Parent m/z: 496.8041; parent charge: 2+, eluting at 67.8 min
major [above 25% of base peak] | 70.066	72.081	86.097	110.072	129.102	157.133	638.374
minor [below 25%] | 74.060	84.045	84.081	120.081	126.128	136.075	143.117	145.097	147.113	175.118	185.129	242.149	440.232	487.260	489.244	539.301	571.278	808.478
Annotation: y1 +R 175.118, y4 +AHG 440.232, y5 +V 539.301, y6 +V 638.374, y8 +GI 808.478, b2 +AI 185.129, b3 +G 242.149, a2 157.133, imm. V 72.081, imm. L/I 86.097, imm. H 110.072
Best match: AIGIVVAHGR
Probability: 99%
Precursor error: +1.0 ppm
Explained intensity: 66%
Bond coverage: 6 of 9
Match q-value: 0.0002
Source protein: Fe-containing alcohol dehydrogenase (yiaY, Q88JG7)
Protein positions: 110-119
Taxon: Pseudomonas putida
Order not shown by the fragments: A1-I2, A7-G9

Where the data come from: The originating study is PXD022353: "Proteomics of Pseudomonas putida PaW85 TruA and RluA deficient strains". The material is from Pseudomonas putida KT2440. Recorded for this sample: strain: PaW85 (KT2440 isogenic); material: whole cells; genotype: truA deletion; medium: M9 glucose + casamino acids; time: mid-log phase. The protease here was trypsin. Measured on LTQ Orbitrap XL.